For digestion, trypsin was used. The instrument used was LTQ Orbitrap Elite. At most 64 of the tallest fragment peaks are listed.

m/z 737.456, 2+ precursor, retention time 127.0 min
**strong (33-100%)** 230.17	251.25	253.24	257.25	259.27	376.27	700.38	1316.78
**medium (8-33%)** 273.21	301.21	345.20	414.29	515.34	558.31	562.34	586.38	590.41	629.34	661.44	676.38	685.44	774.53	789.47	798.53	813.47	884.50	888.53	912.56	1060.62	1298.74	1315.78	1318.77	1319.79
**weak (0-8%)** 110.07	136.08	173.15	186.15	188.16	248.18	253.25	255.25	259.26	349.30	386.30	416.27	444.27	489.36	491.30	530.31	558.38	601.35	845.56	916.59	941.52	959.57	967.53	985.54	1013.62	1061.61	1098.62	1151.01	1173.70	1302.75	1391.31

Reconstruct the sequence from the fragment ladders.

With m/z 737.456 and charge 2+, the precursor has a neutral mass of 1472.897 Da.

For the y series, read from the C-terminus and start from water plus a proton (19.018):
y1 376.27: +357.25 = K(+229.16)
y2 491.30: +115.03 = D
y3 562.34: +71.04 = A
y4 676.38: +114.04 = N
y5 789.47: +113.09 = L/I
y6 888.53: +99.06 = V
y7 959.57: +71.04 = A
y8 1060.62: +101.05 = T
y9 1173.70: +113.08 = L/I
From the last y ion to the intact peptide (MH+): 300.20 = A with the terminal +229.16

b series read N-terminus first; origin at a proton (1.007):
b1 301.21: +300.20 = A with the terminal +229.16
b2 414.29: +113.08 = L/I
b3 515.34: +101.05 = T
b4 586.38: +71.04 = A
b5 685.44: +99.06 = V
b6 798.53: +113.09 = L/I
b7 912.56: +114.03 = N
b 1098.62: +186.06 = a gap, perhaps W, or A + D, or E + G
End of the b ladder to MH+ - H2O: 357.27 = K(+229.16)

Sequence matched: [TMT6plex]-AITAVLNADK[TMT6plex] (theoretical mass 1472.897 Da). Telling L from I takes more than these masses.

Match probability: 0.99
Annotation:
whole tag: 230.17
a1: 273.21
b1: 301.21
y1: 376.27
a2: 386.30
b2: 414.29
y2: 491.30
b3: 515.34
a4: 558.38
y3: 562.34
b4: 586.38
y4: 676.38
b5: 685.44
y5: 789.47
b6: 798.53
y6: 888.53
b7: 912.56
y7: 959.57
y8: 1060.62
b9: 1098.62
y9: 1173.70